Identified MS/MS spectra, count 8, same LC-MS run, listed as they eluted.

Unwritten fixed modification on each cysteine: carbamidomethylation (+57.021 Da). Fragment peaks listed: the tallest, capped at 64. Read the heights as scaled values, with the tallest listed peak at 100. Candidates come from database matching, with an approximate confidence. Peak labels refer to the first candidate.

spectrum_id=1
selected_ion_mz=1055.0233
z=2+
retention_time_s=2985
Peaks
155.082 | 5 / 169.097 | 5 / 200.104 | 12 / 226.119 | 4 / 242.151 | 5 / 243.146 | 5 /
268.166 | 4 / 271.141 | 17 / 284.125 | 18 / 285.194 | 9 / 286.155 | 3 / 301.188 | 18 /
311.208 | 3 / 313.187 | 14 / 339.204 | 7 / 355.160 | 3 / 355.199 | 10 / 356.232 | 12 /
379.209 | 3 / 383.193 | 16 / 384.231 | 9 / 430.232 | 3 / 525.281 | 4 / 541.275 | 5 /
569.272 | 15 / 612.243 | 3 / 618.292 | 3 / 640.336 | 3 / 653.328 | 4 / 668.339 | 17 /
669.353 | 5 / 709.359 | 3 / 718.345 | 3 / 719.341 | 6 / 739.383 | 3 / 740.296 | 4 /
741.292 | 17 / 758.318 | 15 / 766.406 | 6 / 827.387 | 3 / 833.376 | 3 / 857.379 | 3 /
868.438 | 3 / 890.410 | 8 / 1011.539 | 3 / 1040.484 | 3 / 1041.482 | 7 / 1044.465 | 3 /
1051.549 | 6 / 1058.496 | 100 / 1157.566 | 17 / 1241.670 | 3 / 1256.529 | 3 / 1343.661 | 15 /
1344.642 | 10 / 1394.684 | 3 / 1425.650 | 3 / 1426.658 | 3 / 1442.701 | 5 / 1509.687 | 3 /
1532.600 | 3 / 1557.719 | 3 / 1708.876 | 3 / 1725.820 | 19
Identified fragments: 301.188 -> y(3), 430.232 -> y(4), 618.292 -> y(6), 719.341 -> y(7), 833.376 -> y(8), 890.410 -> y(9), 1058.496 -> y(11), 1157.566 -> y(12), 1343.661 -> y(13), 1442.701 -> y(14), 1557.719 -> y(15), 1725.820 -> y(17), 200.104 -> b(3), 313.187 -> b(4), 384.231 -> b(5), 766.406 -> b(9), 1051.549 -> b(11), 1040.484 -> y(11)-18, 1041.482 -> y(11)-17, 285.194 -> a(4), 356.232 -> a(5), 155.082 -> int PG, 169.097 -> int AP, 226.119 -> int PAG, 242.151 -> int GAL, 268.166 -> int VPA, 284.125 -> int PAD, 286.155 -> int VW, 355.160 -> int APAD, 383.193 -> int PADV, 569.272 -> int PADVW, 668.339 -> int PADVWV
Candidate sequences:
* AGALAPADVWVPAGNTGMEPGK (confidence 99%)
Formula: C93H145N25O29S | Bond coverage: 14 of 21 | Measured neutral mass: 2108.032 Da

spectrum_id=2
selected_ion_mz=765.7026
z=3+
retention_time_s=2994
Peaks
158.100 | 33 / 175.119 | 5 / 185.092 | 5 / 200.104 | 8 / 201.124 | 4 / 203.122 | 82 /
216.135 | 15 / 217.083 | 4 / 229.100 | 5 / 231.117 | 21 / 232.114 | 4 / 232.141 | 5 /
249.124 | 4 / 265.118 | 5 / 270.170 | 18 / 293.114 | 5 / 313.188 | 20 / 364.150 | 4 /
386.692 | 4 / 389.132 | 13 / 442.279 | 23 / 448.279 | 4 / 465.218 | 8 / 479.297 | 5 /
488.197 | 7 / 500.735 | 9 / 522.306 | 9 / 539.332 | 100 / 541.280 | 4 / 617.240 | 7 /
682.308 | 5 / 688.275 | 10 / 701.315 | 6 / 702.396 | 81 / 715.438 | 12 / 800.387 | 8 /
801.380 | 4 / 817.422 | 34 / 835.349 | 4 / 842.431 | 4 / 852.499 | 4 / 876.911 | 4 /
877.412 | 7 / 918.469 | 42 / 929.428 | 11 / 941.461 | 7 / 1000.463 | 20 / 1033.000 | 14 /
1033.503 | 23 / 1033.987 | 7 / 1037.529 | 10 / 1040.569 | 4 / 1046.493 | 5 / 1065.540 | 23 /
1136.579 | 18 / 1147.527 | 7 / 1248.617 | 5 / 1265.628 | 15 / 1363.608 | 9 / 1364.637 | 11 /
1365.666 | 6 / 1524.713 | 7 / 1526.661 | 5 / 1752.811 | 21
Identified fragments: 175.119 -> y(1), 232.141 -> y(2), 442.279 -> y(4), 539.332 -> y(5), 270.170 -> y(5)(2+), 702.396 -> y(6), 817.422 -> y(7), 918.469 -> y(8), 1065.540 -> y(9), 1136.579 -> y(10), 1265.628 -> y(11), 1524.713 -> y(13), 1752.811 -> y(15), 876.911 -> y(15)(2+), 1033.000 -> y(18)(2+), 231.117 -> b(2), 522.306 -> y(5)-17, 203.122 -> a(2), 185.092 -> int PS, 216.135 -> int SK, 217.083 -> int TD, 229.100 -> int PM, 249.124 -> int FT, 313.188 -> int PSK, 364.150 -> int FTD, 389.132 -> int PMC, 488.197 -> int PMCV, 541.280 -> int PSKPM, 617.240 -> int PMCVE, 701.315 -> int PSKPMC, 877.412 -> y(15)(2+) M+1, 1033.503 -> y(18)(2+) M+1
Candidate sequences:
* MVPSKPMCVEAFTDYPPLGR (confidence 99%)
Formula: C102H159N25O29S3 | Bond coverage: 13 of 19 | Measured neutral mass: 2294.086 Da

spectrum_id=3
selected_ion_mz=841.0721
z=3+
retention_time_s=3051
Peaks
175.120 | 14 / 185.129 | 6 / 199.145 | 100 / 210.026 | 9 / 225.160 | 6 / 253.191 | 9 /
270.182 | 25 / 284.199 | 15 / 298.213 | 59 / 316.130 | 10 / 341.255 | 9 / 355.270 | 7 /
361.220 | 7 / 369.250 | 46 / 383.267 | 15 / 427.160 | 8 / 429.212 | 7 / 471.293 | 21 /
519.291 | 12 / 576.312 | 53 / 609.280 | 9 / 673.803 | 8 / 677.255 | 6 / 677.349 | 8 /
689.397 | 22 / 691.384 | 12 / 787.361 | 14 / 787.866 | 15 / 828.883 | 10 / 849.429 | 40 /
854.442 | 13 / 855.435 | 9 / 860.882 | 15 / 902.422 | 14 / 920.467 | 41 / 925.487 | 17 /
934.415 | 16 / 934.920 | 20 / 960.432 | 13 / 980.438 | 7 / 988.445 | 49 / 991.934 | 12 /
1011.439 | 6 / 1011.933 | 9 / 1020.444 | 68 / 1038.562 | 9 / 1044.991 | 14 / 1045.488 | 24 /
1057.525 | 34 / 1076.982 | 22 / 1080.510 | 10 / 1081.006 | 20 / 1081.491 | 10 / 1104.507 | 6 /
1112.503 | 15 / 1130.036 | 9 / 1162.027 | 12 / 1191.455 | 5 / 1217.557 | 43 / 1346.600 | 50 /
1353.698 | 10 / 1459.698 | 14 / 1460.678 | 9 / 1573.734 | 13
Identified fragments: 175.120 -> y(1), 361.220 -> y(3), 519.291 -> y(5), 576.312 -> y(6), 689.397 -> y(7), 849.429 -> y(8), 920.467 -> y(9), 1057.525 -> y(10), 1217.557 -> y(11), 609.280 -> y(11)(2+), 1346.600 -> y(12), 673.803 -> y(12)(2+), 1459.698 -> y(13), 1573.734 -> y(14), 787.361 -> y(14)(2+), 860.882 -> y(15)(2+), 934.415 -> y(16)(2+), 991.934 -> y(17)(2+), 1020.444 -> y(18)(2+), 1076.982 -> y(19)(2+), 1112.503 -> y(20)(2+), 199.145 -> b(2), 298.213 -> b(3), 369.250 -> b(4), 1081.006 -> b(20)(2+), 828.883 -> y(15)-64(2+), 902.422 -> y(16)-64(2+), 988.445 -> y(18)-64(2+), 1011.439 -> y(18)-18(2+), 1011.933 -> y(18)-17(2+), 1044.991 -> y(19)-64(2+), 1080.510 -> y(20)-64(2+), 341.255 -> a(4), 185.129 -> int AI, 270.182 -> int VVA, 284.199 -> int VAI, 383.267 -> int VVAI, 787.866 -> y(14)(2+) M+1, 934.920 -> y(16)(2+) M+1, 1045.488 -> y(19)-64(2+) M+1
Candidate sequences:
* VVVAIGDFM(+15.99)NIECHACIGGTSVR (confidence 99%)
Formula: C106H173N31O34S3 | Bond coverage: 19 of 22 | Measured neutral mass: 2520.194 Da

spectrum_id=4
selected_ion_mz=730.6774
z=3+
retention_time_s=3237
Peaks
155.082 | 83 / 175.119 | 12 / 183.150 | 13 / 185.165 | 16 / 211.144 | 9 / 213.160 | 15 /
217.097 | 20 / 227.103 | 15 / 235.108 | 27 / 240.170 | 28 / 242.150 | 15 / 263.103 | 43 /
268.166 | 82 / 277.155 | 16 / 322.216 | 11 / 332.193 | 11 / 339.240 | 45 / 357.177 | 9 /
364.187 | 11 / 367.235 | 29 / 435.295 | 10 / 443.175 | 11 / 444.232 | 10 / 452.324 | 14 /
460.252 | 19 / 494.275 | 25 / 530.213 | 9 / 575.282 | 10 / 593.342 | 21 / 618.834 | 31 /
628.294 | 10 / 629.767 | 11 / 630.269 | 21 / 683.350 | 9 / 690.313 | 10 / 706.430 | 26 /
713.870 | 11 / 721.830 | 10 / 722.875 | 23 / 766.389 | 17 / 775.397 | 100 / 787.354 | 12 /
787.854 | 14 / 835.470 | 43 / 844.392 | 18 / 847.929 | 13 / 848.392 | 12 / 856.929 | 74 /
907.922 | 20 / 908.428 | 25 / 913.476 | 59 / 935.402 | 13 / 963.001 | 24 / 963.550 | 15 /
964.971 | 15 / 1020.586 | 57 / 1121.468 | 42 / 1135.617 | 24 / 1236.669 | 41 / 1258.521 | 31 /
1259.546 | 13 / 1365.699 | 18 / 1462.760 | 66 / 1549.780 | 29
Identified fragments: 332.193 -> y(3), 460.252 -> y(4), 575.282 -> y(5), 690.313 -> y(6), 935.402 -> y(9), 1121.468 -> y(11), 1258.521 -> y(12), 629.767 -> y(12)(2+), 721.830 -> y(14)(2+), 787.354 -> y(15)(2+), 907.922 -> y(18)(2+), 263.103 -> b(2), 235.108 -> a(2), 787.854 -> y(15)(2+) M+1, 908.428 -> y(18)(2+) M+1
Candidate sequences:
* FDLGALMALHGESGTDDQGQK (confidence 99%)
Formula: C92H144N26O34S | Bond coverage: 11 of 20 | Measured neutral mass: 2189.010 Da
Likely interfering peptide: GPLVIYSPETDGKELVTAFR [z=3] - 155.082 -> b(2), 175.119 -> y(1), 268.166 -> b(3), 367.235 -> b(4), 494.275 -> y(4), 593.342 -> y(5), 706.430 -> y(6), 835.470 -> y(7), 1020.586 -> y(9), 1135.617 -> y(10), 1365.699 -> y(12), 1462.760 -> y(13), 1549.780 -> y(14)

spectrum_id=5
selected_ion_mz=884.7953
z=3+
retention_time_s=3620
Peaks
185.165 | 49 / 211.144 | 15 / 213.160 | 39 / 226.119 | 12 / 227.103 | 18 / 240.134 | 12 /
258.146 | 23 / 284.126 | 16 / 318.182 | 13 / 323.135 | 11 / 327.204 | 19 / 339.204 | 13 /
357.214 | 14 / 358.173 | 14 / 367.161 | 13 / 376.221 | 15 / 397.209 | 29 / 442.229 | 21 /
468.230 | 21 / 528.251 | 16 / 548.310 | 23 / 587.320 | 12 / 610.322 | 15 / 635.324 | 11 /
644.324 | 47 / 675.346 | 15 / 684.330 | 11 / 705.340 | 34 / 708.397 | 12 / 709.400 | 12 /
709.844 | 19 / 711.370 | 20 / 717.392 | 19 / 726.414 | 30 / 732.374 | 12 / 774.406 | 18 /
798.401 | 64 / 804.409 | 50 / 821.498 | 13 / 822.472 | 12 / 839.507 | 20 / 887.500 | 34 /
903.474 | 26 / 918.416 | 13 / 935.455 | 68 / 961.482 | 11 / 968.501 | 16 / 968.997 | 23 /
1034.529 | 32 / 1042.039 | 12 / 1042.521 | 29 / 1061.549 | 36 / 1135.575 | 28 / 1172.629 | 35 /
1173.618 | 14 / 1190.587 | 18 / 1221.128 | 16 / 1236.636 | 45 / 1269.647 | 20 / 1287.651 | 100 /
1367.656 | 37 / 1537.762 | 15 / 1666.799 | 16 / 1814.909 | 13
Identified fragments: 376.221 -> y(3), 548.310 -> y(5), 711.370 -> y(6), 798.401 -> y(7), 935.455 -> y(8), 468.230 -> y(8)(2+), 1034.529 -> y(9), 1135.575 -> y(10), 1236.636 -> y(11), 1367.656 -> y(12), 684.330 -> y(12)(2+), 1537.762 -> y(14), 1666.799 -> y(15), 968.501 -> y(18)(2+), 1042.039 -> y(19)(2+), 213.160 -> b(2), 327.204 -> b(3), 442.229 -> b(4), 717.392 -> b(6), 774.406 -> b(7), 887.500 -> b(8), 1172.629 -> b(11), 258.146 -> y(2)-17, 918.416 -> y(8)-17, 732.374 -> y(13)-17(2+), 185.165 -> a(2), 318.182 -> int FGI, 358.173 -> int NDK, 968.997 -> y(18)(2+) M+1
Candidate sequences:
* VINDKFGIVEGLMTTVHSYTATQK (confidence 99%)
Formula: C118H190N30O37S | Bond coverage: 19 of 23 | Measured neutral mass: 2651.364 Da
Likely interfering peptide: AALTVGNVLPLGEMPEGTVVSNVEEK [z=3] - 357.214 -> b(4), 705.340 -> y(6), 726.414 -> b(8), 804.409 -> y(7), 903.474 -> y(8), 1061.549 -> y(10), 1190.587 -> y(11), 1287.651 -> y(12)

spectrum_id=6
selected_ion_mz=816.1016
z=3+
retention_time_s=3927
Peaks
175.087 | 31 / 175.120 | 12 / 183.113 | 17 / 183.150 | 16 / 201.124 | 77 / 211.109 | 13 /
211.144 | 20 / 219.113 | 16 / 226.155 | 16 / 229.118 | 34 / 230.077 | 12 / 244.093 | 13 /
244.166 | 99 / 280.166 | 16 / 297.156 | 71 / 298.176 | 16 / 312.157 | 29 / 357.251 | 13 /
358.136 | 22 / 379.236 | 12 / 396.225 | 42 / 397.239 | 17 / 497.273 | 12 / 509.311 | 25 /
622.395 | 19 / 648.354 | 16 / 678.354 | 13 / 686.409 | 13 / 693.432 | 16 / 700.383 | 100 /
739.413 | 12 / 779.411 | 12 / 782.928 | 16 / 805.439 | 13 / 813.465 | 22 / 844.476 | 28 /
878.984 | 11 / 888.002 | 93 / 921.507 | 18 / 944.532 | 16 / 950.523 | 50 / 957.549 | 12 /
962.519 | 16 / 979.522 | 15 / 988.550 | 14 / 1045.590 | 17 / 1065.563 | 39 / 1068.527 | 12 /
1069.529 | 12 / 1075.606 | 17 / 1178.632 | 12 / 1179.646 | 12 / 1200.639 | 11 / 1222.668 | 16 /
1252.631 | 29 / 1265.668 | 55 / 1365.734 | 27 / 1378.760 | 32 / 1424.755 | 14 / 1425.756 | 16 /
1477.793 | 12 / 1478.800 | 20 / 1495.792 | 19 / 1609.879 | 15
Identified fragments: 175.120 -> y(1), 700.383 -> y(6), 813.465 -> y(7), 950.523 -> y(8), 1065.563 -> y(9), 1178.632 -> y(10), 1265.668 -> y(11), 1378.760 -> y(12), 1477.793 -> y(13), 739.413 -> y(13)(2+), 782.928 -> y(14)(2+), 888.002 -> y(16)(2+), 944.532 -> y(17)(2+), 230.077 -> b(2), 358.136 -> b(3), 1068.527 -> b(10), 878.984 -> y(16)-18(2+), 280.166 -> int SLP-18, 298.176 -> int SLP, 1069.529 -> b(10) M+1, 1179.646 -> y(10) M+1, 1478.800 -> y(13) M+1
Candidate sequences:
* NDQNSLPLSVISIDHLPSMLPR (confidence 90%)
Formula: C106H176N30O34S | Bond coverage: 14 of 21 | Measured neutral mass: 2445.283 Da

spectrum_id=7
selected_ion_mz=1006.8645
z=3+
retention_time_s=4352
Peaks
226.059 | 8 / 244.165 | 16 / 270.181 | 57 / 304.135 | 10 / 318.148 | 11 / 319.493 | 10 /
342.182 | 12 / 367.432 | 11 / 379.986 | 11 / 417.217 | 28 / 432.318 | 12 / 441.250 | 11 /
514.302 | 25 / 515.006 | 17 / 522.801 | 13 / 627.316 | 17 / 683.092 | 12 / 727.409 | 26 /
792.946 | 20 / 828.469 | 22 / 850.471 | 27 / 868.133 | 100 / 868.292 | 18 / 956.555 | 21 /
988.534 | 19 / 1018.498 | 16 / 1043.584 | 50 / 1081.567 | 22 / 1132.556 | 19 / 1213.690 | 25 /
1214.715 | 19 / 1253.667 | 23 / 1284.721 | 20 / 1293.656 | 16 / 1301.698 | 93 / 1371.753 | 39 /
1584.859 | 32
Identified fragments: 514.302 -> y(4), 727.409 -> y(7), 828.469 -> y(8), 956.555 -> y(9), 1043.584 -> y(10), 1213.690 -> y(12), 1284.721 -> y(13), 1371.753 -> y(14), 1584.859 -> y(17), 792.946 -> y(17)(2+), 988.534 -> y(20)(2+), 1081.567 -> y(22)(2+), 270.181 -> b(3), 417.217 -> b(4), 1301.698 -> b(27)(2+), 318.148 -> int LGM(+15.99), 342.182 -> int PPF, 441.250 -> int PPFV, 627.316 -> int PPFVAD
Candidate sequences:
* VLGM(+15.99)PPFVADFLMGGVSAAVSKTAAAPIER (confidence 90%)
Formula: C136H220N34O39S2 | Bond coverage: 14 of 29 | Measured neutral mass: 3017.572 Da

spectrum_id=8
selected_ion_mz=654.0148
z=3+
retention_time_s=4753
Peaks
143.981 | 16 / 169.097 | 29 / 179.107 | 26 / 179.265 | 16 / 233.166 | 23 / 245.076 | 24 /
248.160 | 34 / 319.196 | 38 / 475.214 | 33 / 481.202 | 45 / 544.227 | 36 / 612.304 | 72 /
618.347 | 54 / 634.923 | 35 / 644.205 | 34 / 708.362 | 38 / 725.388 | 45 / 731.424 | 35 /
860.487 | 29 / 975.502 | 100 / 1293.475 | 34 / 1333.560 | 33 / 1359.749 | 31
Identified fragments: 248.160 -> y(2), 319.196 -> y(3), 618.347 -> y(6), 731.424 -> y(7), 860.487 -> y(8), 975.502 -> y(9), 612.304 -> b(6), 725.388 -> b(7), 481.202 -> b(5)-18, 708.362 -> b(7)-17, 169.097 -> int PA, 245.076 -> int DE
Candidate sequences:
* ENSPAIIFIDEIDAIATK (confidence 90%)
Formula: C88H142N20O30 | Bond coverage: 8 of 17 | Measured neutral mass: 1959.023 Da

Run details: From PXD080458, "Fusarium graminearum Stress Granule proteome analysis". The analysed material came from Fusarium graminearum. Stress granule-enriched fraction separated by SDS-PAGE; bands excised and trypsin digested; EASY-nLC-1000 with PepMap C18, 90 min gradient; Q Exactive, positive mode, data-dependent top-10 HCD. Digest: trypsin. The mass spectrometer was Q Exactive.